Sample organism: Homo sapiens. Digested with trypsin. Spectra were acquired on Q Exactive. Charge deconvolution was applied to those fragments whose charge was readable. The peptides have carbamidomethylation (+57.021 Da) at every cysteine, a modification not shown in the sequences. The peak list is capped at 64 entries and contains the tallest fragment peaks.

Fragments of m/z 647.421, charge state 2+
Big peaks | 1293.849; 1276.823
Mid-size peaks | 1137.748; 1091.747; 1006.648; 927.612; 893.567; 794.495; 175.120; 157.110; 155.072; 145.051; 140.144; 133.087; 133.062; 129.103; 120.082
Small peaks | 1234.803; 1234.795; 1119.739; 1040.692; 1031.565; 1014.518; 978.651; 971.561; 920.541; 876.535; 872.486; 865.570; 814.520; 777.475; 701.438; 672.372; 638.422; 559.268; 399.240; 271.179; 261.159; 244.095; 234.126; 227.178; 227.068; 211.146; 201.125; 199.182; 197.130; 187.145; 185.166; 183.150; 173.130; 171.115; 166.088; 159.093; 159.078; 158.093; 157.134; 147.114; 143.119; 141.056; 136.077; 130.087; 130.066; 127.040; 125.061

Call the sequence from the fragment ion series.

The precursor has m/z 647.421 and charge 2+, which gives a neutral mass of 1292.827 Da.

y series (read from the C-terminus; start 19.018, water plus a proton):
y1 175.120: +156.102 = R
y 701.438: +526.318 = a gap (residues unknown)
y 814.520: +113.082 = L/I
y 927.612: +113.092 = L/I
y 1040.692: +113.080 = L/I
y 1137.748: +97.056 = P
From the final y ion to the full peptide (MH+): 156.09 = R

Stepping through the b ions from the N-terminus, beginning from a proton (1.007):
b 794.495: +793.488 = a gap (residues unknown)
b 893.567: +99.072 = V
b 1006.648: +113.081 = L/I
b 1119.739: +113.091 = L/I
Remaining mass between the last b ion and MH+ - H2O: 156.09 = R

b 794.495 plus y 701.438 differs from the neutral mass plus two protons by 201.09 = possibly N + S (order not shown)

Partial sequence: RPLLL[201.09 Da]VLLR. Each L may be isoleucine.

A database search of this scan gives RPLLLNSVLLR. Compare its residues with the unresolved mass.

201.09: NS, 201.075 by calculation
The whole peptide comes to 1292.829 Da, against 1292.827 measured.

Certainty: 99%
Fragment assignments: 175.120 [y1], 701.438 [y6], 814.520 [y7], 927.612 [y8], 1040.692 [y9], 1137.748 [y10], 794.495 [b7], 893.567 [b8], 1006.648 [b9], 1119.739 [b10], 157.110 [y1-H2O], 158.093 [y1-NH3], 271.179 [y2-NH3], 777.475 [b7-NH3], 876.535 [b8-NH3], 865.570 [a8], 978.651 [a9], 1091.747 [a10], 638.422 [parent-H2O^2+], 1293.849 [parent]